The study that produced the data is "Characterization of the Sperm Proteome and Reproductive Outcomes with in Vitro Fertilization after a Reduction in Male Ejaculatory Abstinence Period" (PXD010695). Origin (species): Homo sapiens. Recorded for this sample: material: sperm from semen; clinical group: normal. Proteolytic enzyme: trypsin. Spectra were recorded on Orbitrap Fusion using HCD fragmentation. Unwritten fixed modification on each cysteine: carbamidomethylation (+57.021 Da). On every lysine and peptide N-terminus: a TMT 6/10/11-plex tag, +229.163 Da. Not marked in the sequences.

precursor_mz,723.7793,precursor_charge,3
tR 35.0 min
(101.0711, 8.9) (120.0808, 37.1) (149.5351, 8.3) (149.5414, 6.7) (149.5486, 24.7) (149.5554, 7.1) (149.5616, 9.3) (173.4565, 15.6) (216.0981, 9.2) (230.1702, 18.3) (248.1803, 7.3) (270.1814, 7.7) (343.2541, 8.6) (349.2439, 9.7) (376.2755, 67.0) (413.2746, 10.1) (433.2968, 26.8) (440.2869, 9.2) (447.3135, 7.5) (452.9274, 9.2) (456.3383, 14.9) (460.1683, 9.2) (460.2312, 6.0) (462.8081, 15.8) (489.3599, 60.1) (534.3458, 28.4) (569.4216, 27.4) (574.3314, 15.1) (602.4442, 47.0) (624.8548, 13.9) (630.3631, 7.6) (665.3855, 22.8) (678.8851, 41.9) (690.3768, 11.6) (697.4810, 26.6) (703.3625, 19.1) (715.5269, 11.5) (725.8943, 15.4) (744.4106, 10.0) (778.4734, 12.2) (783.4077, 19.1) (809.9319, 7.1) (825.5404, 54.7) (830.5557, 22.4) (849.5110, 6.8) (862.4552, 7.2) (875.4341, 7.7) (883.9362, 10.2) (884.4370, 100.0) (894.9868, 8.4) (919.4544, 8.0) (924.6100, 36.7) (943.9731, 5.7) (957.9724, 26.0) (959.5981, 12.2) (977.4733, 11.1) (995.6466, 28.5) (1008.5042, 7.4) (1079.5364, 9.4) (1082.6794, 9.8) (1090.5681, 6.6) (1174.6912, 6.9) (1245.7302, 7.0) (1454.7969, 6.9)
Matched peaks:
ion	m/z
y_1+ +K	376.28
y_2+ +L	489.36
y_3+ +L	602.44
y_4+ +I	715.53
y_5+ +D	830.56
y_6+ +E	959.60
y_8+ +SQ	1174.69
y_9+ +A	1245.73
b_1+ +L	343.25
b_2+ +L	456.34
b_3+ +L	569.42
b_4+ +Q	697.48
b_5+ +Q	825.54
b_6+ +V	924.61
b_7+ +A	995.65
b_8+ +S	1082.68
b_11+ +QED	1454.80
internal SQED	460.17
immonium Q	101.07
tag ion	230.17
Sequence: LLLQQVASQEDILLK (confidence 0.99)
Mods: only the fixed ones
Elemental formula: C93[13C]8H175N21[15N]2O28
Monoisotopic mass: 2168.3186 Da
Precursor error: -1.2 ppm
Intensity explained: 42%
Protein match: Structural maintenance of chromosomes protein 1B (SMC1B, Q8NDV3)
Species: Homo sapiens
Measured neutral mass: 2168.316 Da